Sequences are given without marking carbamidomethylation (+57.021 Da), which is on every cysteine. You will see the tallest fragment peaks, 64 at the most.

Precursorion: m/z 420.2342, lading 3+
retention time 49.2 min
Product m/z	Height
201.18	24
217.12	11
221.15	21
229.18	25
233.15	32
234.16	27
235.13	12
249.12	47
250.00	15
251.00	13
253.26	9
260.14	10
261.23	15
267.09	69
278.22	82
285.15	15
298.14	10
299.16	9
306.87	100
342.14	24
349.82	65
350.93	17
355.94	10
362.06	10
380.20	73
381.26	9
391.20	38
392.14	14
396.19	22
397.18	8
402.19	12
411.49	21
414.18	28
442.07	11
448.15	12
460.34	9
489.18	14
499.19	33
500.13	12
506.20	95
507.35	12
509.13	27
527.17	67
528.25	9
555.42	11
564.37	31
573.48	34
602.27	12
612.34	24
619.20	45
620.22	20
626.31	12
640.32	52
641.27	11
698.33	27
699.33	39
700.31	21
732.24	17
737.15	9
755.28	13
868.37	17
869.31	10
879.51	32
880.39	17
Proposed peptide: IEHFLLDIMK 0.99
Mods: none
Molecular formula: C59H95N13O15S
Cleavages seen: 7 of 9
Protein: Plipastatin synthase subunit C (ppsC, P39847)
Protein positions: 2511-2520
Taxon: Bacillus subtilis
Observed mass: 1257.681 Da
Fragment matches:
mz,ion
506.20,y_4+
278.22,y_2+
380.20,b_3+
527.17,b_4+
640.32,b_5+
619.20,y_5+
391.20,y_3+
573.48,y_9++
879.51,y_7+
620.22,y_5+ M+1
880.39,y_7+ M+1
868.37,b_7+
489.18,y_4-NH3+
392.14,y_3+ M+1
507.35,y_4+ M+1
641.27,b_5+ M+1
869.31,b_7+ M+1
260.14,y_2-H2O+
528.25,b_4+ M+1
381.26,b_3+ M+1

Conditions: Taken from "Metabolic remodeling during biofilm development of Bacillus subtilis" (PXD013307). organism=Bacillus subtilis subsp. subtilis NCIB 3610 = ATCC 6051 = DSM 10. Sample details: strain: NCIB 3610; material: pellicle biofilm cells; time: 32 h. Protease used: trypsin. Fragmentation: HCD. Fragments were measured at unit resolution, so match them within 0.5 m/z.